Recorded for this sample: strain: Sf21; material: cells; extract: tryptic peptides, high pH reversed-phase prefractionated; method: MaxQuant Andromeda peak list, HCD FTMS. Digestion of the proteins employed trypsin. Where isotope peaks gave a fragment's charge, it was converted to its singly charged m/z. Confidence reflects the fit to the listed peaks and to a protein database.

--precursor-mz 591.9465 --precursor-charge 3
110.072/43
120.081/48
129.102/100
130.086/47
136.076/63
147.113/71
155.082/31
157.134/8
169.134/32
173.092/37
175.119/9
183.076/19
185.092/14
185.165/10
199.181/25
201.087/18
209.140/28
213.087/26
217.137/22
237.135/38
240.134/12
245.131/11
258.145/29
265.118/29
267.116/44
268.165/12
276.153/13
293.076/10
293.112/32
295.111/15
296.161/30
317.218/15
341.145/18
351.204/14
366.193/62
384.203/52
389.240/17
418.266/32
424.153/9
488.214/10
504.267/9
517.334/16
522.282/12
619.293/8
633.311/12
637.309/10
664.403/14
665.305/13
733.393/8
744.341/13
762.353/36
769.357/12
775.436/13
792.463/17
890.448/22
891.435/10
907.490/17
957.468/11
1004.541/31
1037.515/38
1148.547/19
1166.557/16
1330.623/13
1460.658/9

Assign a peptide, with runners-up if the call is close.
EALMYEFKEEDIEK
Est. probability: 99%
Lower-ranked matches: none

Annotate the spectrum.
120.081 [imm(F)], 129.102 [y(1)-H2O], 130.086 [y(1)-NH3], 136.076 [imm(Y)], 147.113 [y(1)], 173.092 [a(2)], 183.076 [b(2)-H2O], 201.087 [b(2)], 258.145 [y(2)-H2O], 276.153 [y(2)], 296.161 [b(3)-H2O], 389.240 [y(3)], 424.153 [int(MYE)], 504.267 [y(4)], 633.311 [y(5)], 744.341 [y(6)-H2O], 762.353 [y(6)], 890.448 [y(7)], 1037.515 [y(8)], 1148.547 [y(9)-H2O], 1166.557 [y(9)], 1460.658 [y(11)]

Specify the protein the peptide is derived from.
RNA polymerase-associated protein Rtf1 (LOC118276761, A0A9R0DFX7, Spodoptera frugiperda), residues 536 to 549 (other genes whose proteins hold it: 2).